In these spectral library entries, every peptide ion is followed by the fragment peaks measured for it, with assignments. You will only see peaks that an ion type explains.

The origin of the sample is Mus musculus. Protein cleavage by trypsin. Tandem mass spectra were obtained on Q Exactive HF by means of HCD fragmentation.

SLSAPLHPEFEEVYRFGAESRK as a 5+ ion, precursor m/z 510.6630
102.0555 / 10.8 (E immonium)
110.0717 / 35.1 (H immonium)
120.0810 / 36.2 (F immonium)
129.1025 / 24.6 (y1-H2O)
130.0867 / 7.0 (y1-NH3)
136.0756 / 6.3 (Y immonium)
147.1127 / 16.6 (y1)
173.1286 / 100.0 (a2)
201.1231 / 19.0 (b2)
251.1468 / 6.0 (y4-H2O++)
348.2039 / 15.1 (internal PLH)
390.2478 / 4.8 (y3)
548.7805 / 9.3 (y9-NH3++)
557.2937 / 13.8 (y9++)
590.3315 / 5.8 (y5)
606.8292 / 9.3 (y10++)
615.3041 / 11.4 (y15+++)
660.9927 / 11.0 (y16+++)
661.3263 / 16.0 (y16+++ isotope)
671.3518 / 14.4 (y11++)
731.0383 / 24.1 (y18+++)
735.8694 / 7.5 (y12++)
809.4047 / 11.4 (y13++)
922.4566 / 54.2 (y15++)
Conf.: very strong, 99%

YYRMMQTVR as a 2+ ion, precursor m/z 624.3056
101.0711 / 18.1 (Q immonium)
112.0870 / 14.3 (R-NH3 immonium)
136.0757 / 100.0 (Y immonium)
158.0919 / 7.1 (y1-NH3)
175.1189 / 75.4 (y1)
299.1391 / 34.2 (a2)
327.1329 / 11.7 (b2)
466.2121 / 12.2 (b3-NH3)
483.2356 / 11.5 (b3)
615.7936 / 42.3 (p-NH3++)
634.3364 / 16.5 (y5)
745.3156 / 6.0 (b5)
765.3748 / 41.0 (y6)
873.3759 / 19.0 (b6)
904.4545 / 40.2 (y7-NH3)
956.4136 / 7.2 (b7-H2O)
974.4249 / 26.8 (b7)
1067.5234 / 23.1 (y8-NH3)
1073.5004 / 23.9 (b8)
Conf.: very strong, 99%

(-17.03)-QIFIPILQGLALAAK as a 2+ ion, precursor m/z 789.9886
120.0811 / 57.3 (F immonium)
129.1029 / 2.9 (y1-H2O)
130.0867 / 1.4 (y1-NH3)
147.1131 / 4.0 (y1)
183.1493 / 18.6 (internal IP-CO)
197.1290 / 1.0 (a2)
211.1442 / 14.0 (internal IP)
218.1503 / 3.8 (y2)
242.1512 / 2.6 (internal LQ)
289.1874 / 3.8 (y3)
324.2281 / 6.0 (internal IPI)
344.1974 / 4.0 (a3)
372.1920 / 25.0 (b3)
402.2722 / 3.6 (y4)
442.7822 / 1.0 (y9++)
452.2878 / 7.4 (internal PILQ)
457.2823 / 10.6 (a4)
473.3110 / 4.8 (y5)
485.2749 / 5.6 (b4)
547.8511 / 25.9 (y11++)
586.3931 / 1.3 (y6)
622.3931 / 3.9 (internal PILQGL)
643.4140 / 12.2 (y7)
771.4769 / 8.8 (y8)
884.5589 / 25.2 (y9)
997.6346 / 5.5 (y10)
1094.6938 / 100.0 (y11)
Conf.: very strong, 99%